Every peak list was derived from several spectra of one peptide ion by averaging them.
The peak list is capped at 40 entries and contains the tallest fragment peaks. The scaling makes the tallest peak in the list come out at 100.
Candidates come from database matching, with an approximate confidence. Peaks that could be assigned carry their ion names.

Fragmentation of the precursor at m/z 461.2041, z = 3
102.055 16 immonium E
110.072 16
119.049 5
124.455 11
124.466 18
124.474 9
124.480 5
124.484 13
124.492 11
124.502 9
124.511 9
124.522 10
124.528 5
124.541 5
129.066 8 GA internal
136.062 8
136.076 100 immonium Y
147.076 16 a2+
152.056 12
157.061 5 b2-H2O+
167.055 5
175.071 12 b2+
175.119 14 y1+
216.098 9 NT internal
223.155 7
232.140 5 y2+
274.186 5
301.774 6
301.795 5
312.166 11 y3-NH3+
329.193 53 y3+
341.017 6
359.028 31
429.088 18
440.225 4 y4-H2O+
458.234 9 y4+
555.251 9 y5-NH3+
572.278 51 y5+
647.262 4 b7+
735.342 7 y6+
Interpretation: SSEGANTYNEPGR
Confidence in the match: very strong
Modifications: none; Theoretical neutral mass: 1380.5906 Da; Share of listed intensity explained: 59%; Bonds covered: 7 of 12

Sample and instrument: This sample is of Escherichia coli origin. Fragmentation by HCD.